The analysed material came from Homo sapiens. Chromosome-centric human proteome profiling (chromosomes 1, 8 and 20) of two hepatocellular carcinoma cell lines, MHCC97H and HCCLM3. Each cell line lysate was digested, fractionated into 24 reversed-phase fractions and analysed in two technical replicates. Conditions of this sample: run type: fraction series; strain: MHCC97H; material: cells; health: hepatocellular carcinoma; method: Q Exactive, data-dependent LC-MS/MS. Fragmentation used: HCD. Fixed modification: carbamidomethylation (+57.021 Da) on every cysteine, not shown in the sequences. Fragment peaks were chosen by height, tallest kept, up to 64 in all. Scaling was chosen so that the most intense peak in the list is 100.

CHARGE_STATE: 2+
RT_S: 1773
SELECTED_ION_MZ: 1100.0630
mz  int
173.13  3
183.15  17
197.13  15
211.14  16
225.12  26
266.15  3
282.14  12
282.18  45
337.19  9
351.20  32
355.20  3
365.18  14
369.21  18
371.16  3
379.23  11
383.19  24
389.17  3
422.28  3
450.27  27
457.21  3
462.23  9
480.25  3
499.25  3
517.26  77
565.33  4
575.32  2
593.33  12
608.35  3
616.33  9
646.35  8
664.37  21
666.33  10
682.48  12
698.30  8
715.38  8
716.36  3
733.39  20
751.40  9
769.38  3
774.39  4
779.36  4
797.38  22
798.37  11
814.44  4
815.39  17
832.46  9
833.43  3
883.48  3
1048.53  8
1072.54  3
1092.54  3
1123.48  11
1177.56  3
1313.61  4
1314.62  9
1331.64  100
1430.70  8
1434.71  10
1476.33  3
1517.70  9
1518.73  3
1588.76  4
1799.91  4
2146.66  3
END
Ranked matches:
1. [+42.0106]-TVGTPIASVPGSTNTGTVPGSEK (0.90)
Modified residues: acetylation on the N-terminus | Precursor neutral mass: 2198.111 Da
Fragment ions: 517.26 is y5 | 616.33 is y6 | 774.39 is y8 | 1177.56 is y12 | 1331.64 is y14 | 666.33 is y14 2+ | 1430.70 is y15 | 1588.76 is y17 | 499.25 is y5-H2O | 1072.54 is y11-H2O | 1313.61 is y14-H2O | 1314.62 is y14-NH3 | 225.12 is b2-H2O | 282.14 is b3-H2O | 383.19 is b4-H2O | 480.25 is b5-H2O | 593.33 is b6-H2O | 664.37 is b7-H2O | 751.40 is b8-H2O | 183.15 is internal PI-CO | 197.13 is internal VP | 211.14 is internal PI | 282.18 is internal PIA | 355.20 is internal VGTP | 369.21 is internal GTPI | 371.16 is internal PGSE | 565.33 is internal PIASVP